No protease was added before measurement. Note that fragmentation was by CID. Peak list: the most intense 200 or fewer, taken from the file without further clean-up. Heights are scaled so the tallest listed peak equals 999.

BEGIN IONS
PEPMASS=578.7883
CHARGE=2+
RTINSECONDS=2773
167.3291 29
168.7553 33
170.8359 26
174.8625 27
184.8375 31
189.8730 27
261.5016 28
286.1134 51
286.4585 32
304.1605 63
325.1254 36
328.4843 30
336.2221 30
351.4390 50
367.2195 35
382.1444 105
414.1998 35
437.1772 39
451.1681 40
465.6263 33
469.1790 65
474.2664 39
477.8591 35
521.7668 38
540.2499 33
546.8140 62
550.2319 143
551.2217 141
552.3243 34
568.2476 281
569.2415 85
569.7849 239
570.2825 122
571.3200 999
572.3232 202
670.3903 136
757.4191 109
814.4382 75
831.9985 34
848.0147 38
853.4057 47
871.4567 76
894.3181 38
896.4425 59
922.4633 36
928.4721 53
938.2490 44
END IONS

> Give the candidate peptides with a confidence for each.
GGGGGGGSVPGIER, 99%

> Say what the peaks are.
b5 286.11 | y2 304.16 | b6-H2O 325.13 | b7-H2O 382.14 | b8-H2O 469.18 | y4 474.27 | y12(2+) 521.77 | b9-H2O 568.25 | parent-H2O(2+) 569.78 | parent-H2O(2+) isotope 570.28 | y5 571.32 | y5 isotope 572.32 | y6 670.39 | y7 757.42 | y8 814.44 | b12 853.41 | y9 871.46 | y10 928.47

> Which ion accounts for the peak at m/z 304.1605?
Ion: y2. m/z: 304.1605. Corresponds to the last 2 residues (ER), charge 1+.